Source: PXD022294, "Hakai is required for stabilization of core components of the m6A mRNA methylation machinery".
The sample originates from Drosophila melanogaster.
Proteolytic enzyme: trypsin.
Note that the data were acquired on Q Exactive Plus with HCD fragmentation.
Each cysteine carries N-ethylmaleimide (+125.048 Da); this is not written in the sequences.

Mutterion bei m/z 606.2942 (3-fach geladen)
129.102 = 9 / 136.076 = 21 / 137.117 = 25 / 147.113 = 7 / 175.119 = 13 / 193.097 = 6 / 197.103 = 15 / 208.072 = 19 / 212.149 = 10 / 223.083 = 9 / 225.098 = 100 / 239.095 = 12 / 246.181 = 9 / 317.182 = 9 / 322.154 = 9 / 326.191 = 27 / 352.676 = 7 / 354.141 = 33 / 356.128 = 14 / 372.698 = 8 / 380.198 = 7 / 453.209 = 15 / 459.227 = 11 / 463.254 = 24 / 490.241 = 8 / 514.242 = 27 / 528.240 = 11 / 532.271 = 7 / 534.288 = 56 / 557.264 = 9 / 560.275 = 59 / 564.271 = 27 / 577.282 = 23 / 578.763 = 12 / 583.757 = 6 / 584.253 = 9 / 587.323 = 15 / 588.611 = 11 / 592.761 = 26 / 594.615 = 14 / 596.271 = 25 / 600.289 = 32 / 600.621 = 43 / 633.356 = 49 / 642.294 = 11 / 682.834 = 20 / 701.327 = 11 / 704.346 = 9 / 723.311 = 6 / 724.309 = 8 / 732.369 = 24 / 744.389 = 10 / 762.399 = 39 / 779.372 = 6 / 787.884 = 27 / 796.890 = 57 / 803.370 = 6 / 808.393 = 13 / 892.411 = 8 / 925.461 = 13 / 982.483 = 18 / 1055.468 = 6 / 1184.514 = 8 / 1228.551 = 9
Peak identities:
- 225.10: b2
- 796.89: y14++
- 534.29: y5
- 633.36: y6
- 600.62: precursor-NH3+++
- 762.40: y7
- 354.14: b3
- 600.29: precursor-H2O+++
- 326.19: y3
- 787.88: y14-H2O++
- 592.76: b10++
- 137.12: y1-H2O
- 732.37: y13++
- 463.25: y4
- 577.28: y15+++
- 136.08: imm. Y
- 682.83: y12++
- 982.48: y9
- 197.10: a2
- 453.21: b4
- 925.46: y8
- 642.29: b11++
- 528.24: b9++
- 744.39: y7-H2O
- 212.15: y2
- 584.25: b10-NH3++
- 557.26: y10++
- 704.35: b6
- 317.18: y6++
- 1228.55: y11
- 1184.51: b10
- 892.41: b8
- 372.70: y7-H2O++
- 352.68: b6++
- 803.37: b14++
- 583.76: b10-H2O++
- 1055.47: b9
Candidate sequences: {"SHEVK(+8.01)DMGYEVAHNGK(+8.01)": "99%"}
Mass error: +3.5 ppm
Intensity explained: 69%
Cleavages seen: 14 of 15
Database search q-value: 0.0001
Protein: protein-serine/threonine phosphatase (PpD3, Q9VH81)
Residues: 448-463
Species: Drosophila melanogaster
Order taken from the database: G15-K16